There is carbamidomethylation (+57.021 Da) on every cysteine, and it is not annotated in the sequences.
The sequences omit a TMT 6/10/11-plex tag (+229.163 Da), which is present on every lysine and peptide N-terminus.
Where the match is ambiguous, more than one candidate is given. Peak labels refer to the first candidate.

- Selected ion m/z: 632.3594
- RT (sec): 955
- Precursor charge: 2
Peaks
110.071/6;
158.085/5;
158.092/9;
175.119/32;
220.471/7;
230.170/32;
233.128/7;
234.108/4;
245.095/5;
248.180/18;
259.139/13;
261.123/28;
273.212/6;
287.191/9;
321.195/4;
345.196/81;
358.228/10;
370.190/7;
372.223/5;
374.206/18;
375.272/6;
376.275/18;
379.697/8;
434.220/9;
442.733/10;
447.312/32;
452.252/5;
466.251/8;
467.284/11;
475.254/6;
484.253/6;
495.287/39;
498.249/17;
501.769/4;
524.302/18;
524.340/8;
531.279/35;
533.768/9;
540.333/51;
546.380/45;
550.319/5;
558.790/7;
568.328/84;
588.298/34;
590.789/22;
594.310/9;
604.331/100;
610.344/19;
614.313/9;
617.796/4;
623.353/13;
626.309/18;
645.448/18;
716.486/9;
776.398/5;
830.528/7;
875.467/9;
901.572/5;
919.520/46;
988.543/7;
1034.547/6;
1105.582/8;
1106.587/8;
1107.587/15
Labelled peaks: 158.092 y1-NH3 | 175.119 y1 | 230.170 cleaved tag | 259.139 y2-NH3 | 345.196 b1 | 372.223 y3-NH3 | 623.353 prec-H2O++ | 776.398 b5 | 875.467 b6 | 919.520 y8 | 988.543 b7
Possible identities:
#1 DTQTTVITR - 0.99
Chemical formula: C50[13C]4H95N14[15N]O19
Intensity explained: 23%
Bond coverage: 5 of 8
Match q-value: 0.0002
Measured neutral mass: 1262.704 Da
Stretches of unproven order: T2-T5
Probably mixed in: QHPM(+15.99)QQANAVVAK, 3+, precursor 632.69. Ions: 376.275 y1 | 447.312 y2 | 495.287 b2 | 546.380 y3 | 645.448 y4 | 716.486 y5 | 830.528 y6 | 901.572 y7

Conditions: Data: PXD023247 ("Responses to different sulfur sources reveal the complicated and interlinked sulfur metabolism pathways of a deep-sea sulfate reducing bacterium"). Sample source (organism): Oceanidesulfovibrio marinus. The sample: run type: fraction series; strain: CS1; material: cells. For digestion, trypsin was used. Measured on Q Exactive Plus (HCD).